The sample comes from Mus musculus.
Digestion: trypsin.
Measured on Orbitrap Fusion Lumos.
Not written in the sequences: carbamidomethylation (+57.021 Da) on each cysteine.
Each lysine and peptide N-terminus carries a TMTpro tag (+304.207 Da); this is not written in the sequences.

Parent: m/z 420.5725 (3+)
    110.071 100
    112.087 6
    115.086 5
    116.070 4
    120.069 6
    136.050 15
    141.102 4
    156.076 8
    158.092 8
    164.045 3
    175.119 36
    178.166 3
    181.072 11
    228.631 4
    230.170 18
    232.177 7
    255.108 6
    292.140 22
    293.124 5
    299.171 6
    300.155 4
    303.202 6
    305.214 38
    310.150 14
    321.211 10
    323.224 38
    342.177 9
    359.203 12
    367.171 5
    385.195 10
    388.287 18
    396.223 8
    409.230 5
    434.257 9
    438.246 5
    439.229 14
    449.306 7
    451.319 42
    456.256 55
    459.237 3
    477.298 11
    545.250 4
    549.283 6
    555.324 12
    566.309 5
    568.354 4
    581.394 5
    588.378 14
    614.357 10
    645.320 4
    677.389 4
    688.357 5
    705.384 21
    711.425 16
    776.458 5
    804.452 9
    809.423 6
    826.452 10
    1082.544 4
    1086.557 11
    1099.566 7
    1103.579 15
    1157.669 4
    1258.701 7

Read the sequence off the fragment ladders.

At charge 3+, a precursor m/z of 420.5725 gives a neutral mass of 1258.696 Da.

From the C-terminus, the y series, with water plus one proton (19.018) as its origin:
y1 175.119: +156.101 = R
y3 359.203: +184.084 = possibly P + S (order not shown)
y4 456.256: +97.053 = P
y5 555.324: +99.068 = V
y6 711.425: +156.101 = R
y7 826.452: +115.027 = D
From the final y ion to the full peptide (MH+): 433.25 = possibly E, after taking off the terminal +304.21

b series from the N-terminal end, starting value H+ (1.007):
b1 434.257: +433.250 = possibly E, after taking off the terminal +304.21
b2 549.283: +115.026 = D
b3 705.384: +156.101 = R
b4 804.452: +99.068 = V

Together the steps give [433.250 Da]DRVP[184.084 Da]R, with each open stretch written as its mass.

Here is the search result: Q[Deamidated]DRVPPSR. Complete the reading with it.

- [TMTpro]-Q[Deamidated]: calculated 433.250, observed 433.250
- PS: calculated 184.085, observed 184.084
Its calculated mass is 1258.695 Da, and the precursor gives 1258.696.

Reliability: 0.99
Labelled peaks: Imm-R-NH3 (112.087) | y1-NH3 (158.092) | y1 (175.119) | y4++ (228.631) | intact tag (305.214) | y3-NH3 (342.177) | y3 (359.203) | b1 (434.257) | y4-H2O (438.246) | y4-NH3 (439.229) | y4 (456.256) | b2 (549.283) | y5 (555.324) | a3 (677.389) | b3-NH3 (688.357) | b3 (705.384) | y6 (711.425) | a4 (776.458) | b4 (804.452) | y7-NH3 (809.423) | y7 (826.452)